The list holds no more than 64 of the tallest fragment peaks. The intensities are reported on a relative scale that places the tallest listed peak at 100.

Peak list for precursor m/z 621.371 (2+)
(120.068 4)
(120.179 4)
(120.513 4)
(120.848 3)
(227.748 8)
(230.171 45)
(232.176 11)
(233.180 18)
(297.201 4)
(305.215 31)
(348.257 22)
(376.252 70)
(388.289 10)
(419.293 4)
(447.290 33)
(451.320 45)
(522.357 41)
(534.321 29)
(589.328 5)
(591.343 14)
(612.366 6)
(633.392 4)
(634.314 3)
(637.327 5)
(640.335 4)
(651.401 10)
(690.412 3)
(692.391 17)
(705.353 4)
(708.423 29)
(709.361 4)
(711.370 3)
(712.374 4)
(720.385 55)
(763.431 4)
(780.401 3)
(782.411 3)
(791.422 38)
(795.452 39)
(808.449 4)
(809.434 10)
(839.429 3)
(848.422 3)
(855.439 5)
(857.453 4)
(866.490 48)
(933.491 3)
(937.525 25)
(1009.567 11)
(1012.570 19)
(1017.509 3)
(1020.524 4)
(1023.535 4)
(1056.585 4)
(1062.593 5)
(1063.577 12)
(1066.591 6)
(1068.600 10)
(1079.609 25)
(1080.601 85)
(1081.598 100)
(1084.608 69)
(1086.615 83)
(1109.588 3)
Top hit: (+304.21)-AASGEAK(+304.21)
ID confidence: 0.99
Modifications: a TMTpro tag on the N-terminus and a TMTpro tag on K7
Monoisotopic mass: 1240.7272 Da
Matched intensity: 46%
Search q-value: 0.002
Precursor neutral mass: 1240.727 Da
Order taken from the database: none
Peak identities: 376.252 = b1, 720.385 = b5, 866.490 = y6, 451.320 = y1, 522.357 = y2, 795.452 = y5, 791.422 = b6, 447.290 = b2, 305.215 = tag ion, 534.321 = b3, 708.423 = y4, 348.257 = a1, 692.391 = a5, 591.343 = b4, 651.401 = y3, 612.366 = parent-H2O(2+), 633.392 = y3-H2O, 763.431 = a6, 419.293 = a2, 690.412 = y4-H2O

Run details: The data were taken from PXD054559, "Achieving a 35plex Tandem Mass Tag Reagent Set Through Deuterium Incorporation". The sample was taken from Homo sapiens. Recorded for this sample: material: cells. Digest: trypsin. The method of fragmentation was HCD.